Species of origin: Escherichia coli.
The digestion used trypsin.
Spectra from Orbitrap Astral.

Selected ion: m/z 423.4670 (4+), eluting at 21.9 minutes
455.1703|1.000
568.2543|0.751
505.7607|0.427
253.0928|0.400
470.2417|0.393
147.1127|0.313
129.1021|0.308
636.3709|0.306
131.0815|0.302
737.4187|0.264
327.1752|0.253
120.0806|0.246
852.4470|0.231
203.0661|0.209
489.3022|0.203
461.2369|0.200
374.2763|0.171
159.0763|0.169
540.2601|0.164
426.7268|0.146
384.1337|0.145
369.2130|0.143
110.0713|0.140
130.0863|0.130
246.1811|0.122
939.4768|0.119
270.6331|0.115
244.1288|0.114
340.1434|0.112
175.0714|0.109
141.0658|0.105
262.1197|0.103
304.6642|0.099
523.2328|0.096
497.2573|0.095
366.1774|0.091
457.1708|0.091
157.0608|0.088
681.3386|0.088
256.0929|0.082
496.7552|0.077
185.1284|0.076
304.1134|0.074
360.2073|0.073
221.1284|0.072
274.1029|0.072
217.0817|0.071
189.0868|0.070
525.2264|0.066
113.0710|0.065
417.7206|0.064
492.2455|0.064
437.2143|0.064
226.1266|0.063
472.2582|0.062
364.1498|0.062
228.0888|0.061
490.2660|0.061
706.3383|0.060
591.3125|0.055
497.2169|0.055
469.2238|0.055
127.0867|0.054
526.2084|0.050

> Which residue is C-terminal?
K (lysine).

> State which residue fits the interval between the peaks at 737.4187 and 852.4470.
With a residue mass of 115.0269, aspartate (D) matches the gap of 115.0283.

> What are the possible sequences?
AMHDIIASDTFDKVK (0.99)

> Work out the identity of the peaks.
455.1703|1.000 [b4]
568.2543|0.751 [b5]
505.7607|0.427 [y9²⁺]
253.0928|0.400 [int(HD)]
470.2417|0.393 [y8²⁺]
147.1127|0.313 [y1]
129.1021|0.308 [y1-H2O]
636.3709|0.306 [y5]
131.0815|0.302 [int(AS-CO)]
737.4187|0.264 [y6]
327.1752|0.253 [?]
120.0806|0.246 [immonium F]
852.4470|0.231 [y7]
203.0661|0.209 [int(SD)]
489.3022|0.203 [y4]
461.2369|0.200 [y8-H2O²⁺]
374.2763|0.171 [y3]
159.0763|0.169 [int(AS)]
540.2601|0.164 [a5]
426.7268|0.146 [y7²⁺]
384.1337|0.145 [int(MHD)]
369.2130|0.143 [y6²⁺]
110.0713|0.140 [immonium H]
130.0863|0.130 [y1-NH3]
246.1811|0.122 [y2]
939.4768|0.119 [y8]
270.6331|0.115 [?]
244.1288|0.114 [int(DK)]
340.1434|0.112 [b3]
175.0714|0.109 [int(SD-CO)]
141.0658|0.105 [int(AS-H2O)]
262.1197|0.103 [?]
304.6642|0.099 [?]
523.2328|0.096 [?]
497.2573|0.095 [y9-H2O²⁺ 13C]
366.1774|0.091 [int(HDI)]
457.1708|0.091 [?]
157.0608|0.088 [?]
681.3386|0.088 [b6]
256.0929|0.082 [int(ASD-H2O)]
496.7552|0.077 [y9-H2O²⁺]
185.1284|0.076 [int(IA)]
304.1134|0.074 [int(SDT)]
360.2073|0.073 [y6-H2O²⁺]
221.1284|0.072 [?]
274.1029|0.072 [int(ASD)]
217.0817|0.071 [int(DT)]
189.0868|0.070 [int(DT-CO)]
525.2264|0.066 [?]
113.0710|0.065 [?]
417.7206|0.064 [y7-H2O²⁺]
492.2455|0.064 [int(TFDK)]
437.2143|0.064 [?]
226.1266|0.063 [?]
472.2582|0.062 [?]
364.1498|0.062 [int(DTF)]
228.0888|0.061 [b4²⁺]
490.2660|0.061 [int(FDKV)]
706.3383|0.060 [?]
591.3125|0.055 [?]
497.2169|0.055 [int(MHDI)]
469.2238|0.055 [?]
127.0867|0.054 [?]
526.2084|0.050 [?]

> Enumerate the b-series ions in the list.
b3, b4, b5 and b6.

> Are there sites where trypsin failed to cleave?
Uncut after K13; total 1.

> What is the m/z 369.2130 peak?
The peak at m/z 369.2130 is y6²⁺: the last 6 residues (TFDKVK), charge 2+.